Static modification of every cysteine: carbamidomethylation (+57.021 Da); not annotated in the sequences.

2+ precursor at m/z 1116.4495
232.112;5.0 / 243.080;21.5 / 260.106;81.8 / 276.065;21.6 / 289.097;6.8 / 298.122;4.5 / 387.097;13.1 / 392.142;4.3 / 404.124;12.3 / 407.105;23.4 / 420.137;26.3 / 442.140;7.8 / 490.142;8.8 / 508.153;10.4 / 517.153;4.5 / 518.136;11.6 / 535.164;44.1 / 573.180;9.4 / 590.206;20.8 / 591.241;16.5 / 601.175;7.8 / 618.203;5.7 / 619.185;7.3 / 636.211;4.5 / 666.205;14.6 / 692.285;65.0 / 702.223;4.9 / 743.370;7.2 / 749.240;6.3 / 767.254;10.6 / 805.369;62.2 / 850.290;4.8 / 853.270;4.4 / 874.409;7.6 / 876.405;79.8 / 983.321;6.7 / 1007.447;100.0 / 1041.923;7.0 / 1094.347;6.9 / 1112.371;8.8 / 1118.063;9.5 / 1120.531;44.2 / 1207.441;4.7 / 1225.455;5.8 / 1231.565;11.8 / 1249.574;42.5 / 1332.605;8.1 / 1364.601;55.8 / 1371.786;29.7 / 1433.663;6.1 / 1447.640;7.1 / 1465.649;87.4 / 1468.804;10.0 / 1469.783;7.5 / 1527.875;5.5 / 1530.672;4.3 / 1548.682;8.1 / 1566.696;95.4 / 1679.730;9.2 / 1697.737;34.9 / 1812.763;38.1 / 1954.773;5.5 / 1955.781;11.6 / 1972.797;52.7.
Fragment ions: {"591.241": "y5", "692.285": "y6", "805.369": "y7", "876.405": "y8", "1007.447": "y9", "1120.531": "y10", "1249.574": "y11", "1364.601": "y12", "1465.649": "y13", "1566.696": "y14", "1697.737": "y15", "1812.763": "y16", "1972.797": "y17", "260.106": "b2", "420.137": "b3", "535.164": "b4", "666.205": "b5", "767.254": "b6", "983.321": "b8", "1112.371": "b9", "1225.455": "b10", "1231.565": "y11-H2O", "1447.640": "y13-H2O", "1548.682": "y14-H2O", "1679.730": "y15-H2O", "1954.773": "y17-H2O", "1955.781": "y17-NH3", "1041.923": "y18-H2O++", "243.080": "b2-NH3", "517.153": "b4-H2O", "518.136": "b4-NH3", "749.240": "b6-H2O", "850.290": "b7-H2O", "1207.441": "b10-H2O", "232.112": "a2", "392.142": "a3", "276.065": "int. CD", "289.097": "int. QC", "404.124": "int. QCD", "407.105": "int. CDM", "508.153": "int. CDMT"}
Assignment: MQCDMTTDEIMALTRGEDD 0.99
Modified residues: only the fixed ones; Chemical formula: C86H142N24O37S4; Theoretical neutral mass: 2230.8851 Da; Precursor mass error: -0.3 ppm; Share of listed intensity explained: 85%; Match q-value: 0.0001; Taxon: Synechocystis sp.; Stretches of unproven order: M1-Q2, R15-D19

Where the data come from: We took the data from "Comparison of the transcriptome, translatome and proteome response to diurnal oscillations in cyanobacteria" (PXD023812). The sample under study is from Synechocystis sp. PCC 6803 substr. GT-I. Conditions of this sample: strain: PCC 6803 substrain GT-I; material: cells; medium: BG-11; setting: turbidostat photobioreactor, artificial day-night light regime, 7% CO2. Enzymatic digestion was performed using trypsin. For these measurements the instrument was Q Exactive HF and fragmentation was done by HCD.